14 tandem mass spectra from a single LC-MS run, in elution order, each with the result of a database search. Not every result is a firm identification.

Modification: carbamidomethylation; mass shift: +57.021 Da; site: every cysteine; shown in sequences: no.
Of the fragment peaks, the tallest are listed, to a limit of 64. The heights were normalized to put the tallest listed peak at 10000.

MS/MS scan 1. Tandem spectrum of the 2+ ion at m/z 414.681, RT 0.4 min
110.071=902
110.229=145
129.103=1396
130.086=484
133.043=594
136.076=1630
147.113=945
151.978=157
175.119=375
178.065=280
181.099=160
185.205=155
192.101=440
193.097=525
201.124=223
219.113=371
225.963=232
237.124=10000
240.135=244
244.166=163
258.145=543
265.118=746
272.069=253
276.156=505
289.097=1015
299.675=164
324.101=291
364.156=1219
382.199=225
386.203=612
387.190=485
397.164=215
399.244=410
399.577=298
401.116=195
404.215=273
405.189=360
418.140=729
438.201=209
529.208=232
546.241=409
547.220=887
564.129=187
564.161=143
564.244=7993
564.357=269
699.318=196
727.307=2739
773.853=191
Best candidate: TYCEGAK
Match probability: 70%
Measured neutral mass: 827.347 Da
Marked peaks:
ion	m/z
y(1)-H2O	129.103
y(1)-NH3	130.086
immonium C(cam)	133.043
immonium Y	136.076
y(1)	147.113
y(2)-NH3	201.124
a(2)	237.124
y(3)-NH3	258.145
b(2)	265.118
int YC	324.101
y(6)++	364.156
y(4)-H2O	386.203
y(4)-NH3	387.190
y(4)	404.215
int CEGA	418.140
y(5)-NH3	547.220
y(5)	564.244
y(6)	727.307

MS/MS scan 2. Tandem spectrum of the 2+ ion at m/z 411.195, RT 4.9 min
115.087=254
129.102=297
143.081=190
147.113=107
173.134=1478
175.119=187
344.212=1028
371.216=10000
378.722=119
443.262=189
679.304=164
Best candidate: AANDAMTK
Match probability: 45%
Measured neutral mass: 820.375 Da
Marked peaks:
ion	m/z
a(2)	115.087
y(1)-H2O	129.102
b(2)	143.081
y(1)	147.113
y(6)	679.304

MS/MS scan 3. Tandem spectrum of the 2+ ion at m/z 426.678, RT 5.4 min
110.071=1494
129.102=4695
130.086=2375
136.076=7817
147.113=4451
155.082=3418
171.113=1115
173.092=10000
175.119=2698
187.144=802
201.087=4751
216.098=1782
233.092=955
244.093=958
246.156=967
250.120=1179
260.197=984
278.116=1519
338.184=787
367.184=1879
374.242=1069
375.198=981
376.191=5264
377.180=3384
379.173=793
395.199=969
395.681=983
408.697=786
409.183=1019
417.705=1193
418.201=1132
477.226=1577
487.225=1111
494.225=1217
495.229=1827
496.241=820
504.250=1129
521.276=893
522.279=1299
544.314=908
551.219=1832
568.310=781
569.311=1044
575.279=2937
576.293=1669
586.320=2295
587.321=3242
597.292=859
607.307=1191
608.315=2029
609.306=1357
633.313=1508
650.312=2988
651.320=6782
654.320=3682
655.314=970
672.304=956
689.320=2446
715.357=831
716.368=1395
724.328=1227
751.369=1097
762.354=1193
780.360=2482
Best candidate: unidentified
Measured neutral mass: 851.341 Da

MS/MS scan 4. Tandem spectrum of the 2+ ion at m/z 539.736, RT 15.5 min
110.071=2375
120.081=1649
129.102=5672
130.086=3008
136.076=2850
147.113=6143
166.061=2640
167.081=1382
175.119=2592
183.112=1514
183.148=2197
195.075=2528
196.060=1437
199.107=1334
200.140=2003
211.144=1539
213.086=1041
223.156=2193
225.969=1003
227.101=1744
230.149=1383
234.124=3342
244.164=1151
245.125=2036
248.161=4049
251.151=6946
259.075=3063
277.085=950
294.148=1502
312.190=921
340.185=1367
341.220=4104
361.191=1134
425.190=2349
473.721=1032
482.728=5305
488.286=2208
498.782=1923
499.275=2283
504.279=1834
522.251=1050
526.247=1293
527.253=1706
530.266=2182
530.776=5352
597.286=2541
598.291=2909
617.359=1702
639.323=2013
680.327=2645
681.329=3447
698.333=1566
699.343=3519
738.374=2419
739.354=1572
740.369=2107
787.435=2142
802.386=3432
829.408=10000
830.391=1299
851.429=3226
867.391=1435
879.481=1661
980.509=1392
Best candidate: EM(ox)YTIMM(ox)K
Match probability: 75%
Measured neutral mass: 1077.457 Da
Marked peaks:
ion	m/z
y(1)-H2O	129.102
y(1)-NH3	130.086
immonium Y	136.076
y(1)	147.113
b(2)-CH4SO	213.086
y(2)-CH4SO	230.149
b(2)-H2O	259.075
b(2)	277.085
y(2)	294.148
y(3)-CH4SO	361.191
y(3)	425.190
y(5)	639.323
y(6)	802.386

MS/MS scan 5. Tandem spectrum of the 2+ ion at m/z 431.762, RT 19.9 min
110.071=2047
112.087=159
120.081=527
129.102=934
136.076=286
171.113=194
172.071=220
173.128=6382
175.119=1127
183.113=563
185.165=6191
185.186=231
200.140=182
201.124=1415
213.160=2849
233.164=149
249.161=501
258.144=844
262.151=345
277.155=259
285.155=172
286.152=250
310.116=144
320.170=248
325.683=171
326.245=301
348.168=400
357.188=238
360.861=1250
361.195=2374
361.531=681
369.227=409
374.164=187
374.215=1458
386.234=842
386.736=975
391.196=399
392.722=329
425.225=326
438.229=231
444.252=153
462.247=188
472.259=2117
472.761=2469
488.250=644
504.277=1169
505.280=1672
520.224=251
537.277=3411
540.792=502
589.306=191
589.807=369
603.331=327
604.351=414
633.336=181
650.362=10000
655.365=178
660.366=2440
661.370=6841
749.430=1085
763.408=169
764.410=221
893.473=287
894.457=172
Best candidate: unknown
Measured neutral mass: 861.509 Da

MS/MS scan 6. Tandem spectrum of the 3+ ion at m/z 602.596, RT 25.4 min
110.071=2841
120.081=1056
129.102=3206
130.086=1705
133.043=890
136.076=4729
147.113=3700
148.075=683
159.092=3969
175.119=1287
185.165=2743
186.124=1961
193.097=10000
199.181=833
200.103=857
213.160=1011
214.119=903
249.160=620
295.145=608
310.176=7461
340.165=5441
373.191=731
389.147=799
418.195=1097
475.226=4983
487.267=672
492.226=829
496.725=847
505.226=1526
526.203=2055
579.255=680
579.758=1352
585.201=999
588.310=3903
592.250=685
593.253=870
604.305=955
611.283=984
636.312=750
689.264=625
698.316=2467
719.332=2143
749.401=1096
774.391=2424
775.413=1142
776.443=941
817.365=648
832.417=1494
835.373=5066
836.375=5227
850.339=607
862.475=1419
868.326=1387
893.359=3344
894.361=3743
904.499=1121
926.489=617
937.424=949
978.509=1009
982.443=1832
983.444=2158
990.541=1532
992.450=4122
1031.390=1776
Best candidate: unidentified
Measured neutral mass: 1804.766 Da
Some peaks fit a peptide that may have been co-isolated: LVCLDVSENR/2 at m/z 602.80, with y(1) 175.119, b(2) 213.160, b(3) 373.191, y(5) 604.305, y(6) 719.332, y(7) 832.417, y(8) 992.450

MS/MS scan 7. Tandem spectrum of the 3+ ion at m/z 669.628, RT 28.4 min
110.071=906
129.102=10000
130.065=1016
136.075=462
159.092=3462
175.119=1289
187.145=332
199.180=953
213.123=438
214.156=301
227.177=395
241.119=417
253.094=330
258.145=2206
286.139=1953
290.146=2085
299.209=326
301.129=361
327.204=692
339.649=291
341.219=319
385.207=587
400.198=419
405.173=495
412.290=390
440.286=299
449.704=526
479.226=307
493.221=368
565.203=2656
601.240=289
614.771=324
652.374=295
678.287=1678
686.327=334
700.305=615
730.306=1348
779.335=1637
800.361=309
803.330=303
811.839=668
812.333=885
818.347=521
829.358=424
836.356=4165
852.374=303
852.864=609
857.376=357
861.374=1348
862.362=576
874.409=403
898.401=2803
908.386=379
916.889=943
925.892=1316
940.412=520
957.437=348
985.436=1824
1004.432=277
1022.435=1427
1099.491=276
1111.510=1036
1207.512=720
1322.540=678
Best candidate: no confident match
Measured neutral mass: 2005.862 Da

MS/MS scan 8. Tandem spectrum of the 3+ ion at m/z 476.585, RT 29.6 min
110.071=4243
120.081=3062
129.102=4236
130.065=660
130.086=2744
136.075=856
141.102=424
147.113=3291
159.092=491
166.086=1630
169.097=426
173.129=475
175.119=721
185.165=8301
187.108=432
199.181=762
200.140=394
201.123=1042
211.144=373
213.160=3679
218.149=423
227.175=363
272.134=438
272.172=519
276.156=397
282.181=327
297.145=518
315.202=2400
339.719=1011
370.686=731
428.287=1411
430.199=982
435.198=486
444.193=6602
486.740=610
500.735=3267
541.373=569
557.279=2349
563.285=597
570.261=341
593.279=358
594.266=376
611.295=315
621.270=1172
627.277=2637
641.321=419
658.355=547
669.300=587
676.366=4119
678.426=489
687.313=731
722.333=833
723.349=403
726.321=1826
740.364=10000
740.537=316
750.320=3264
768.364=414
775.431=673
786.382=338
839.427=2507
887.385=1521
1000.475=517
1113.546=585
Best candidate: unidentified
Measured neutral mass: 1426.733 Da

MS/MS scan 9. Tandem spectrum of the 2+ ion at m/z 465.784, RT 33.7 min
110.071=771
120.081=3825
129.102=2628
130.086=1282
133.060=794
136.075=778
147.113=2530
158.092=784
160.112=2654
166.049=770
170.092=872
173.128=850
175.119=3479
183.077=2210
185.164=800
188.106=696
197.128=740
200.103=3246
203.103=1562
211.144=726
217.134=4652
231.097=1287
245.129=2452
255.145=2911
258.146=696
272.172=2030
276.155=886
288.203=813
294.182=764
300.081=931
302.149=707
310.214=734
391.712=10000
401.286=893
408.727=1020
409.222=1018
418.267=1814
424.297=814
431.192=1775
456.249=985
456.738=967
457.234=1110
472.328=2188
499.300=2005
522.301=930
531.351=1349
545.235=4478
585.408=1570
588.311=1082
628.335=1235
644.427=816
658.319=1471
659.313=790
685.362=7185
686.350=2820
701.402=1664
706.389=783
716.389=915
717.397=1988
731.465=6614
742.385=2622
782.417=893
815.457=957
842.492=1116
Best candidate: AQSLLSLAK
Match probability: 90%
Modified residues: none
Chemical formula: C41H75N11O13
Theoretical neutral mass: 929.5546 Da
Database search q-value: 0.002
Measured neutral mass: 929.553 Da
Residues whose order the peaks leave open: A1-Q2, S3-L4, S6-A8
Marked peaks:
ion	m/z
y(1)-H2O	129.102
y(1)-NH3	130.086
y(1)	147.113
b(2)-NH3	183.077
b(2)	200.103
y(4)	418.267
y(5)	531.351
y(7)	731.465
y(8)-NH3	842.492
Probably co-isolated: FPGEAVGPR/2 at m/z 465.25, with y(1) 175.119, b(2) 245.129, y(2) 272.172, b(3) 302.149, b(4) 431.192, y(5) 499.300, b(7) 658.319, y(7) 685.362, y(8) 782.417

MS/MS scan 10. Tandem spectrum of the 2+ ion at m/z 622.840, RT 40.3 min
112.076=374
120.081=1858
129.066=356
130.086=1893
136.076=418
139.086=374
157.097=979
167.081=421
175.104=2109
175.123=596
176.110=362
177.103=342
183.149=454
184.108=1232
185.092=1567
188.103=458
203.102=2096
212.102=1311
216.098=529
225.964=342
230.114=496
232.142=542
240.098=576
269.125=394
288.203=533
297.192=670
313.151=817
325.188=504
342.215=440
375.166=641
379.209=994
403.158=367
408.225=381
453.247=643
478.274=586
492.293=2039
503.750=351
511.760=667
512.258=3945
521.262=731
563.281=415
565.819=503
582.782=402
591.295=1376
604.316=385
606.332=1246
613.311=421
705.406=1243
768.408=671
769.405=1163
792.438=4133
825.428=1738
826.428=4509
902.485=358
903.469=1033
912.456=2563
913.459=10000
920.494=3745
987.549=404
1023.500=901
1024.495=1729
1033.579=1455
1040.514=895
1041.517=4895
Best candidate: NPLTNESLTKK
Match probability: 40%
Measured neutral mass: 1243.665 Da
Marked peaks:
ion	m/z
y(1)-NH3	130.086
a(2)	184.108
b(2)	212.102
a(3)	297.192
b(3)	325.188
b(4)-H2O	408.225
y(10)++	565.819
y(6)	705.406
y(8)-H2O	902.485
y(8)-NH3	903.469
y(8)	920.494
y(9)	1033.579

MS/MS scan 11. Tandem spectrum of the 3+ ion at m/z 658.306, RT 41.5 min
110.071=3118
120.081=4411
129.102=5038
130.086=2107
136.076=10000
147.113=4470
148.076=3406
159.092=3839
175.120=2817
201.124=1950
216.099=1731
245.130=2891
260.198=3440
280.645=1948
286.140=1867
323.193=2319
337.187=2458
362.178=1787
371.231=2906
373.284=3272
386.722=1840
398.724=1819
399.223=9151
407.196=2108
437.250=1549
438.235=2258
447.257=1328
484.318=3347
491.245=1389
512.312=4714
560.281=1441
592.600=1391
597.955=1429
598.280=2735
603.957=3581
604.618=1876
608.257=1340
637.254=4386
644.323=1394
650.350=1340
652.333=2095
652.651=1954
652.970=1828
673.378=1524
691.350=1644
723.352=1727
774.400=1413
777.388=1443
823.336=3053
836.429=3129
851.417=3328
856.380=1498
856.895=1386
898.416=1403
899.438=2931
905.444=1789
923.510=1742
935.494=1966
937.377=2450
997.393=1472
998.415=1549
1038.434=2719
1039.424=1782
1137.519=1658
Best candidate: unassigned
Measured neutral mass: 1971.896 Da

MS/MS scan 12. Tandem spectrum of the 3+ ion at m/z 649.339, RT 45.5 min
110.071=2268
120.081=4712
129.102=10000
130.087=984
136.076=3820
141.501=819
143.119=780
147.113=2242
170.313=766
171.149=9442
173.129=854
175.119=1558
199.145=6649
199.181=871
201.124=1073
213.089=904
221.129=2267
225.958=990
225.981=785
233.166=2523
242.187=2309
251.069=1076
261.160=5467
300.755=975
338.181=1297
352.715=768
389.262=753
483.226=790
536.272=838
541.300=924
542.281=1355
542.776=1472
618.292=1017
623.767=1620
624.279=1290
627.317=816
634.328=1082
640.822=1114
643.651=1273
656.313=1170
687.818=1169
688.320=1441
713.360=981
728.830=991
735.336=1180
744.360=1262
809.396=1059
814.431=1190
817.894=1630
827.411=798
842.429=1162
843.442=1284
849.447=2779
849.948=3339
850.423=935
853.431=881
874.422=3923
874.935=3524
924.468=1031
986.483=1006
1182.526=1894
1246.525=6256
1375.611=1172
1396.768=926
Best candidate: VVLFIKPTCSYCIM(ox)AK
Match probability: 85%
Modified residues: oxidation on M14
Chemical formula: C88H144N20O23S3
Theoretical neutral mass: 1944.9875 Da
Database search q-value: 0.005
Measured neutral mass: 1944.995 Da
Residues whose order the peaks leave open: P7-A15
Marked peaks:
ion	m/z
immonium F	120.081
y(1)-H2O	129.102
y(1)-NH3	130.087
immonium Y	136.076
y(1)	147.113
a(2)	171.149
b(2)	199.145
y(2)-NH3	201.124
y(10)++	623.767
prec-NH3+++	643.651
y(11)++	687.818
y(11)++ 13C	688.320
y(12)++	744.360
y(13)++	817.894
y(14)-CH4SO++	842.429
y(14)++	874.422
y(10)-CH4SO	1182.526
y(10)	1246.525

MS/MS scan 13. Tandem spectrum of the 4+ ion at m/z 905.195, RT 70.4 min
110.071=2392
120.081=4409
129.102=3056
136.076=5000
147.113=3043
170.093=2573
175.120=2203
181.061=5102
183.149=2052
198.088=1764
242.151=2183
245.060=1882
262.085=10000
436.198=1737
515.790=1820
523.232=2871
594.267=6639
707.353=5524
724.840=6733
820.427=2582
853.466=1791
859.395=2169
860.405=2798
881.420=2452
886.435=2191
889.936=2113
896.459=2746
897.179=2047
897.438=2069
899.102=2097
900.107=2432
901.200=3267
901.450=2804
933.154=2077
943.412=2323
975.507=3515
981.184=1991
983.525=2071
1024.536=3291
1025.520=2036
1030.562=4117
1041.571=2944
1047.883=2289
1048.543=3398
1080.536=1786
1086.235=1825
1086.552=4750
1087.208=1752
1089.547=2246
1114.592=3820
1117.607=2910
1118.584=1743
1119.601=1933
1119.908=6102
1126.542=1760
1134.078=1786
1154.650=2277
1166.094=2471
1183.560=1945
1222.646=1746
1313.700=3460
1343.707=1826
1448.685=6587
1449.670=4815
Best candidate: unassigned
Measured neutral mass: 3616.751 Da

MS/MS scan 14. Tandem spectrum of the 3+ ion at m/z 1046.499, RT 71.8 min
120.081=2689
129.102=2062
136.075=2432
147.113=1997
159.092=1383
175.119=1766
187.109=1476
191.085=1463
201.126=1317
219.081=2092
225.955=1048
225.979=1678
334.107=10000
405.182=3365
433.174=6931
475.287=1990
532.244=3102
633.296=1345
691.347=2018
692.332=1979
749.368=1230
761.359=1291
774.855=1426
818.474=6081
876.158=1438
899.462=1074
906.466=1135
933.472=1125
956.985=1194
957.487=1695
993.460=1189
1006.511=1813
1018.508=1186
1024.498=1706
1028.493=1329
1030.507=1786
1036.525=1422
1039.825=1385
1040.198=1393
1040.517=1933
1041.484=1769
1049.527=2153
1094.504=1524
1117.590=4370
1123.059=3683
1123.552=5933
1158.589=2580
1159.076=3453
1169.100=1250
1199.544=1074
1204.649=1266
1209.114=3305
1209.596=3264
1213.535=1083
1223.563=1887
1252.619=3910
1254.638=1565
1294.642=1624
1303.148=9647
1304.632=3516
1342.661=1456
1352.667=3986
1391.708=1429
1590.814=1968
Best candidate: no peptide assigned
Measured neutral mass: 3136.475 Da

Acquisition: In terms of species, the sample is from Scophthalmus maximus. Digestion: trypsin. Run on Q Exactive HF, fragmented with HCD.